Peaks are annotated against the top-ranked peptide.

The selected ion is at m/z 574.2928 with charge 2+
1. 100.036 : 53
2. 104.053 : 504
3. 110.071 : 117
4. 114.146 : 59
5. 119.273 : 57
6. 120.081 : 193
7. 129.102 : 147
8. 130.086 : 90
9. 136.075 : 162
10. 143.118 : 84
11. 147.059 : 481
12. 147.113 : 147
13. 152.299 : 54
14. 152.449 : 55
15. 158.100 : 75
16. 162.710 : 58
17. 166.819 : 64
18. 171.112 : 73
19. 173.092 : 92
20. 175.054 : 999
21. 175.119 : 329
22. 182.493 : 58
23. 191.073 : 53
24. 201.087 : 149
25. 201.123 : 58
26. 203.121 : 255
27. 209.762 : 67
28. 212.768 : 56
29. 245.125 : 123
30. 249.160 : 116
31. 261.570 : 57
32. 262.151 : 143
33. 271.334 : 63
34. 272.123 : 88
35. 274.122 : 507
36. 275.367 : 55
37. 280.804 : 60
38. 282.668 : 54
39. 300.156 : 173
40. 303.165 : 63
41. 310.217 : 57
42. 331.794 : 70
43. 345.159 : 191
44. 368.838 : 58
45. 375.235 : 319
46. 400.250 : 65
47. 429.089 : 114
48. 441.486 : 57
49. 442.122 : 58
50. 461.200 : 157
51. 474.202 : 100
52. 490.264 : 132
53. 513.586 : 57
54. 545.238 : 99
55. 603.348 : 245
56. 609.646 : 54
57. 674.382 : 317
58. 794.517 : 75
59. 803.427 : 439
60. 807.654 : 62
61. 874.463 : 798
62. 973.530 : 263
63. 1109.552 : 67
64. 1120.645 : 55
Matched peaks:
175.119	y1 +R
262.151	y2 +S
375.235	y3 +I
490.264	y4 +D
603.348	y5 +L
674.382	y6 +A
803.427	y7 +E
874.463	y8 +A
973.530	y9 +V
175.054	b1 +[Carbamyl]-M
274.122	b2 +V
345.159	b3 +A
474.202	b4 +E
545.238	b5 +A
245.125	y2-NH3
147.059	a1
143.118	internal VA-CO
171.112	internal VA
173.092	internal AE-CO
201.087	internal AE
201.123	internal IS
272.123	internal AEA
300.156	internal VAE
104.053	Imm-M
Proposed peptide: [Carbamyl]-MVAEALDISR (confident)
Formula: C47H82N14O17S
Mass error: +0.6 ppm
Protein: Succinate--CoA ligase [GDP-forming] subunit beta, mitochondrial (SUCLG2, Q96I99)
Precursor neutral mass: 1146.571 Da
Order taken from the database: none

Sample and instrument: Material from Homo sapiens was analysed. Recorded for this sample: clinical group: histologically normal; time: adult; material: CD4+ T cells; extract: basic reversed-phase peptide fractionation; method: basic reversed-phase fractionation, LTQ Orbitrap Velos; fraction: 05. Precursor fragmentation: HCD.